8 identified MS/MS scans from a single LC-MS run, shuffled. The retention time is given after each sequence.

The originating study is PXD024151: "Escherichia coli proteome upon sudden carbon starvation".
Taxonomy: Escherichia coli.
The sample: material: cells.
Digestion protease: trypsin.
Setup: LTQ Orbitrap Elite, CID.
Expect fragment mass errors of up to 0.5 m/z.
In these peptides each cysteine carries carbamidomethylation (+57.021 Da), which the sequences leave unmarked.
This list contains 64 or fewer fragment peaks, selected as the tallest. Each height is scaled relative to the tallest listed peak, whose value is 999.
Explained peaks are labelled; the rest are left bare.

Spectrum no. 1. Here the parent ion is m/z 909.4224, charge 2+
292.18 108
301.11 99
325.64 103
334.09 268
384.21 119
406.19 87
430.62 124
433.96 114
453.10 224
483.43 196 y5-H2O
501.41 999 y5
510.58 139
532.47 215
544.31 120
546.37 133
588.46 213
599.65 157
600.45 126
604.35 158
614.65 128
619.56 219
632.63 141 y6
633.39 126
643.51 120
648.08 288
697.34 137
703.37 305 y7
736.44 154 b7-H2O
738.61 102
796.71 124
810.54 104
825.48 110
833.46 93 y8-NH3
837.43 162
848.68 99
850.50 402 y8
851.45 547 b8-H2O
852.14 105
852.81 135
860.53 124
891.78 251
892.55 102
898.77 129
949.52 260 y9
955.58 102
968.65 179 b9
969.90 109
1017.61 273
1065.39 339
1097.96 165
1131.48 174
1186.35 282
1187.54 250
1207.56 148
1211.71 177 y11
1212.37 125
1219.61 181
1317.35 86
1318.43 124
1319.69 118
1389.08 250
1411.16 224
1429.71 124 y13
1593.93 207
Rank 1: EGAMAFFDVFAMPADAK
Confidence: firm
Recorded at 147.7 min

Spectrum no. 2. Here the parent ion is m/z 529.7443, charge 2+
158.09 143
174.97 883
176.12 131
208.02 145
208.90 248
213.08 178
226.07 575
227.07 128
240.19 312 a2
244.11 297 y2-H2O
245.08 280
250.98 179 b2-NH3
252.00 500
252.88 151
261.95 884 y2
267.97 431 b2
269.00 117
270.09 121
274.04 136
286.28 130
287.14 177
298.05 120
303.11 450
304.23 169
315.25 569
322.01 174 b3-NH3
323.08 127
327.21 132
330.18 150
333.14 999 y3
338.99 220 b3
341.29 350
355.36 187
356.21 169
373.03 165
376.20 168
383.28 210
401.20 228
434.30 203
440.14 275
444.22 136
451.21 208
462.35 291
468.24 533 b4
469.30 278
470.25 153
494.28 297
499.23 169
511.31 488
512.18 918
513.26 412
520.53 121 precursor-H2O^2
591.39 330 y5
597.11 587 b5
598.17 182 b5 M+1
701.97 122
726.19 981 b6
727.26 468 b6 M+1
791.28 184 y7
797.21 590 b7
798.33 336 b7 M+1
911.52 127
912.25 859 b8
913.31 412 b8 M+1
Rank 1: [-17.0265]-QRAEEEADK
Confidence: firm
Recorded at 12.4 min

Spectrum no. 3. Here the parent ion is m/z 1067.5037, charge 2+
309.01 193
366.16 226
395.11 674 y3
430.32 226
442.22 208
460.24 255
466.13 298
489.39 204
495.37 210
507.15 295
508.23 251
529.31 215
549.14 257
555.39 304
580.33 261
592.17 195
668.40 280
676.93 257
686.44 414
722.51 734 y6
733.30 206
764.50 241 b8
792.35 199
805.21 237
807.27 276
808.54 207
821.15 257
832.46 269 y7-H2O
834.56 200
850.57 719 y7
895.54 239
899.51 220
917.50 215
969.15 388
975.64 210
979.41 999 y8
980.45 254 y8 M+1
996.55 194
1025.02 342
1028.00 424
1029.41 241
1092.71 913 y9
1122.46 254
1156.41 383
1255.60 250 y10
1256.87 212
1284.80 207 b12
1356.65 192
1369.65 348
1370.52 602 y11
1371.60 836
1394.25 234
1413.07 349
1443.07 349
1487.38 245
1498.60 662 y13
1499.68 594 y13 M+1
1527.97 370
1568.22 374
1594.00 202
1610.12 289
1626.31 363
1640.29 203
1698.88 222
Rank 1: AMAYAQGADYLEQDLVM[+15.9949]TK
Confidence: firm
Recorded at 126.2 min

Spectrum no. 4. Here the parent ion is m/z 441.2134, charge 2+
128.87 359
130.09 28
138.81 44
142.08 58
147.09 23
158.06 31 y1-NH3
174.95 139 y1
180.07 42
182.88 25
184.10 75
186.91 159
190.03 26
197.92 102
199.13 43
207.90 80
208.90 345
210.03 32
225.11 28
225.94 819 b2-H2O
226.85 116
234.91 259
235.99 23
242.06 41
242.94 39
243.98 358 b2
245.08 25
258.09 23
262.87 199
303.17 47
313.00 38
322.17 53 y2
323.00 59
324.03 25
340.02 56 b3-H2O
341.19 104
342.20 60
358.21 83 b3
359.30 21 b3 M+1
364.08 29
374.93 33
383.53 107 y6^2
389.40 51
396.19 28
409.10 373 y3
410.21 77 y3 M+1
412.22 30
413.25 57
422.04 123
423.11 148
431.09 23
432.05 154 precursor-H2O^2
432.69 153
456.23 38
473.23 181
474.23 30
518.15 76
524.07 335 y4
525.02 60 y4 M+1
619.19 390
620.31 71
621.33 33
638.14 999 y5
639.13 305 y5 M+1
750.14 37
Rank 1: DKNDSFR
Confidence: firm
Recorded at 11.4 min

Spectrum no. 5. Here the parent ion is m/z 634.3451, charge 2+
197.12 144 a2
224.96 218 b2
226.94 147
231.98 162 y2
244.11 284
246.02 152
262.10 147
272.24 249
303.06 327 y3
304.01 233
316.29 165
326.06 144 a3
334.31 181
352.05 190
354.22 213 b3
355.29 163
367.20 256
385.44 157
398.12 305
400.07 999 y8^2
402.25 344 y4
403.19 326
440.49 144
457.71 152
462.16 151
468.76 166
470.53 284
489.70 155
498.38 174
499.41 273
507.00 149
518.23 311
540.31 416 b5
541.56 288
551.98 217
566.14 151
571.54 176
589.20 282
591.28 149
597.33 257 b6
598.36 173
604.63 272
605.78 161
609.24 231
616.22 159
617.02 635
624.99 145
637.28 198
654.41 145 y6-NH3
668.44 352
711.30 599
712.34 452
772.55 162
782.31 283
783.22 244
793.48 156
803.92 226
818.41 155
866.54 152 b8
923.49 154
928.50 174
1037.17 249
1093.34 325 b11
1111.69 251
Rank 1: [-17.0265]-QIEDAGLRVAGR
Confidence: firm
Recorded at 79.9 min

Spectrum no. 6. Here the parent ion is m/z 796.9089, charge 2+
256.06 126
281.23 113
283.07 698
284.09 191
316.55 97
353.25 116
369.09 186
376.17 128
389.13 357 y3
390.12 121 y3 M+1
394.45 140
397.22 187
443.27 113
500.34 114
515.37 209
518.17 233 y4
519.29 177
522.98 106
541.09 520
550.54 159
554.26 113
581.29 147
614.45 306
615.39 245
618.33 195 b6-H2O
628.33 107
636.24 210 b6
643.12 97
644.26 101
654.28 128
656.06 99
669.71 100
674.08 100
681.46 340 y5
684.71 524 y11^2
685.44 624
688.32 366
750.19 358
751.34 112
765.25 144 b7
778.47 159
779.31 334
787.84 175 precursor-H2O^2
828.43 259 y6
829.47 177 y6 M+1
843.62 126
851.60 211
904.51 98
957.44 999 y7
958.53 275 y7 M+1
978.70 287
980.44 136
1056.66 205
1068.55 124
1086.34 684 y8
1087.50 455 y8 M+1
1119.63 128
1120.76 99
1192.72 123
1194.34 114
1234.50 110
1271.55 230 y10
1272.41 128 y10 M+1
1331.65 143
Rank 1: [-17.0265]-QIPGKEEFYETLR
Confidence: firm
Recorded at 109.7 min

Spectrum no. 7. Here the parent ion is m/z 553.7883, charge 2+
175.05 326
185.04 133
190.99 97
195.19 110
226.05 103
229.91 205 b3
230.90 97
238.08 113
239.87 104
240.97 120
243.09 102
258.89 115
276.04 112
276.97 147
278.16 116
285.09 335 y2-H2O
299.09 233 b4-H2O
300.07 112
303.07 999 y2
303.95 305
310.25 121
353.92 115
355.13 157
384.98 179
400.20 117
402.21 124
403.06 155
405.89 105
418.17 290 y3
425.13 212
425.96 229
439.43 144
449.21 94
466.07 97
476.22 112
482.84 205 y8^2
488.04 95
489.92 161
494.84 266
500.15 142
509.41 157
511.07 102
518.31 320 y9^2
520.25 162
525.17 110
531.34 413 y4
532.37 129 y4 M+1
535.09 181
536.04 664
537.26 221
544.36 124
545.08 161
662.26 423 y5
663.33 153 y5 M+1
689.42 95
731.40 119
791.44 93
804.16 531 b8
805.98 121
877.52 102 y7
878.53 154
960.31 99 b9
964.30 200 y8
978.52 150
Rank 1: AASSQMLDRK
Confidence: firm
Recorded at 19.9 min

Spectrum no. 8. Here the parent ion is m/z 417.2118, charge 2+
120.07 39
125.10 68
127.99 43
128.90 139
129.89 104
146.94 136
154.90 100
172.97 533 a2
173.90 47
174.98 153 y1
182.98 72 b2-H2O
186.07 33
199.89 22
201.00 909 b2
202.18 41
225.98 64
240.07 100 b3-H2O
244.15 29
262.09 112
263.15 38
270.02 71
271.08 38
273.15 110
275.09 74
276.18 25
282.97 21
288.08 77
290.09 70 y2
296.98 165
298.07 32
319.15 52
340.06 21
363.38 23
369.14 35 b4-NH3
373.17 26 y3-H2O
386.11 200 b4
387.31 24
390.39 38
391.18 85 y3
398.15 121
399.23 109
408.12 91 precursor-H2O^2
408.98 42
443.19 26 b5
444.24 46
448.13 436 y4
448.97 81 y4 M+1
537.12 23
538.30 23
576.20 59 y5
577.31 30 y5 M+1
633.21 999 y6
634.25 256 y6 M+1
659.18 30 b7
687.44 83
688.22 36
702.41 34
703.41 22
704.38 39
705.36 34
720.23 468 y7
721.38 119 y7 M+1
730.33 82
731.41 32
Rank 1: ISGQGTDR
Confidence: firm
Recorded at 8.3 min